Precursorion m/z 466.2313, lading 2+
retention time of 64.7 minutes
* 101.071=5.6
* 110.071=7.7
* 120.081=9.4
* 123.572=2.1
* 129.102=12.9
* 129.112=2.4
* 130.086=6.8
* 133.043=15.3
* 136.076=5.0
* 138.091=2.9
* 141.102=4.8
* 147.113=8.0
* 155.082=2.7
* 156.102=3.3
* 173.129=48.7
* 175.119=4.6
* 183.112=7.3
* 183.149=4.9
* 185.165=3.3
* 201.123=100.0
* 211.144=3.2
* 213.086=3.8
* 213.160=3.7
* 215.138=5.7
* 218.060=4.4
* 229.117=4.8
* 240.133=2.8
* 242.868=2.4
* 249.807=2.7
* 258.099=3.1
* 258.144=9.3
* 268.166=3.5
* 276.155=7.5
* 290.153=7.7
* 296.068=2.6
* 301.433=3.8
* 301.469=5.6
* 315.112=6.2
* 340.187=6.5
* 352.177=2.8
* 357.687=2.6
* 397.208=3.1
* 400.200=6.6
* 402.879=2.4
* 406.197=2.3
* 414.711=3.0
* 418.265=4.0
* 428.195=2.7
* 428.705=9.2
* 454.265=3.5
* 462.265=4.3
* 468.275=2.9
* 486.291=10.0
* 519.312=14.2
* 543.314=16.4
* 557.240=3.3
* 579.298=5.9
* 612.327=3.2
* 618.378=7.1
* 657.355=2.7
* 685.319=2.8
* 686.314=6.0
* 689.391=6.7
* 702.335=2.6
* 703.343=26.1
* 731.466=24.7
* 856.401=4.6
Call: DLC(+57.02)GPLEK
Match probability: 99%
Calculated mass: 930.4481 Da; Share of listed intensity explained: 48%; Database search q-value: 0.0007
Peak annotations: 129.102 y1-H2O; 130.086 y1-NH3; 133.043 imm C(cam); 147.113 y1; 201.123 a2; 229.117 b2; 258.144 y2-H2O; 268.166 int GPL; 276.155 y2; 315.112 int C(+57.02)GP; 340.187 int PLE; 352.177 y6^2; 397.208 int GPLE; 400.200 y7-NH3^2; 428.195 int LC(+57.02)GP; 486.291 y4; 543.314 y5; 686.314 y6-NH3; 703.343 y6

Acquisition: The sample was prepared from Sus scrofa domesticus. Cleaved with trypsin. Instrument = Q Exactive HF; fragmentation = HCD.